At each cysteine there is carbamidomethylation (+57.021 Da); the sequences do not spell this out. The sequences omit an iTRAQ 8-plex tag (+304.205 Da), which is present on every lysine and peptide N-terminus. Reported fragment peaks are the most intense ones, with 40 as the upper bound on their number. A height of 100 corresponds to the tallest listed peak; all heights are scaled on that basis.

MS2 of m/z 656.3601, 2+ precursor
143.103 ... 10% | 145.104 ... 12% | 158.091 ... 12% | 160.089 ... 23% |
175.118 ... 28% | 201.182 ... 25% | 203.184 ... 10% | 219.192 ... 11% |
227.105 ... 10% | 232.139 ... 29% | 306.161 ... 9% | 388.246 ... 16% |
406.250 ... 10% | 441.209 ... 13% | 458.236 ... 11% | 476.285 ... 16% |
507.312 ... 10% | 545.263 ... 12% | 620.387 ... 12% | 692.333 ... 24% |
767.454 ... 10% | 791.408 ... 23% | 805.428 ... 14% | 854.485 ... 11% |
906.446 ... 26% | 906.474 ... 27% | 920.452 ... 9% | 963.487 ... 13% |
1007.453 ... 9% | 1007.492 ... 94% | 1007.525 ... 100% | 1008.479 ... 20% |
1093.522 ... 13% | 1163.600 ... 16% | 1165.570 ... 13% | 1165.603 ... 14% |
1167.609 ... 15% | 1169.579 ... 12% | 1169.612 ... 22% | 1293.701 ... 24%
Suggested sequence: TTIFSPEGR (99%)
Mods: only the fixed ones; Mass error: -6.1 ppm; Explained intensity: 27%; Backbone bonds with an ion: 7 of 8; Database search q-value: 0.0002; Protein: Proteasome subunit alpha type-4 (Psma4, Q9R1P0); Location: 9-17; Order not shown by the fragments: P6-E7
Peaks accounted for: y1-NH3 158.091, y1 175.118, y2 232.139, y4-NH3 441.209, y4 458.236, b2 507.312, y5 545.263, b3 620.387, y6 692.333, b4 767.454, y7 805.428, b5 854.485, y8 906.474

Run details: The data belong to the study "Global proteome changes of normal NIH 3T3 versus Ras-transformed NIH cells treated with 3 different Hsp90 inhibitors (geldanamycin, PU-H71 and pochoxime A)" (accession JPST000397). Biological source: Mus musculus. The sample: material: cultured fibroblast cells; time: 24 h treatment; medium: DMEM with 10% fetal bovine serum; mixed in run: normal NIH-3T3 and Ras-transformed NIH-3T3 cells treated with vehicle (DMSO), geldanamycin, PU-H71 or pochoxime A. The protease used was trypsin. Spectrometer: TripleTOF 5600.